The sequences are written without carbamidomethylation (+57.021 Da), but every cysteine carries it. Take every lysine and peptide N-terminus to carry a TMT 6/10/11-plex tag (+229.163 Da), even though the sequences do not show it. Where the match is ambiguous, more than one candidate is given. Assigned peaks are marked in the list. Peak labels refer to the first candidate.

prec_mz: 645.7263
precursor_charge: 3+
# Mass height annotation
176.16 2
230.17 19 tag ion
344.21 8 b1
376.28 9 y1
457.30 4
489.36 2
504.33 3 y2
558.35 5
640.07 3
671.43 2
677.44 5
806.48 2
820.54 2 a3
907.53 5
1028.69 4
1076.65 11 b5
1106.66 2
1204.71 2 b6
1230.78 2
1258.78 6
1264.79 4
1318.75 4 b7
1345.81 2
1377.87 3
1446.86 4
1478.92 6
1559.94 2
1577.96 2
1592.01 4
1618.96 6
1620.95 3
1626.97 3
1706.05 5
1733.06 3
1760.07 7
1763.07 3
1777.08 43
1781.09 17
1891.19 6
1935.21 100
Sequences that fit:
#1 NKFLDQNLQK (0.90)
Modified residues: only the fixed ones | Calculated mass: 1934.1558 Da | Intensity explained: 18% | Backbone bonds with an ion: 6 of 9 | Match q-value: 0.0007 | Neutral mass: 1934.157 Da | Residues the ladder does not order: K2-D5

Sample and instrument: The sample was prepared from Homo sapiens. Sample details: material: esophageal biopsy; multiplexed: Barrett's esophagus, paired adjacent normal and non-Barrett's control biopsies. Cleavage enzyme: trypsin. Source instrument: Q Exactive HF-X. Processing: isotope clusters collapsed and converted to charge 1; other peaks left as measured.